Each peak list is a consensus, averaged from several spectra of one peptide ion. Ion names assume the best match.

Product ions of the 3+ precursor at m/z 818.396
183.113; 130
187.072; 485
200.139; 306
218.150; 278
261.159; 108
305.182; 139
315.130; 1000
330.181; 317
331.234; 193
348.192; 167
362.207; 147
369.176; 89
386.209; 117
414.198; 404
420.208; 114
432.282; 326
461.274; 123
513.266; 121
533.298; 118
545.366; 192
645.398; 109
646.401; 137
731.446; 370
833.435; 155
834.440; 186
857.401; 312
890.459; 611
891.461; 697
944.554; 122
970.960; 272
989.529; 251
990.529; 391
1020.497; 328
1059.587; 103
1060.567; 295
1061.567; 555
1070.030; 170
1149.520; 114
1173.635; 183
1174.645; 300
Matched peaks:
mz,ion
218.150,y(2)
331.234,y(3)
432.282,y(4)
545.366,y(5)
731.446,y(6)
944.554,y(8)
1059.587,y(9)
1173.635,y(10)
857.401,y(15)++
970.960,y(17)++
1020.497,y(18)++
1070.030,y(19)++
187.072,b(2)
315.130,b(3)
414.198,b(4)
513.266,b(5)
1149.520,b(11)
200.139,y(2)-H2O
386.209,a(4)
Interpretation: GEQVVNIGSQDMNDNVWLTLAK + a sodium ion in place of a proton (+21.982 Da) (site open) [very high]
Source protein: L-asparaginase 2 (ansB, P00805)

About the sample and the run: The origin of the sample is Escherichia coli. Fragmentation = HCD.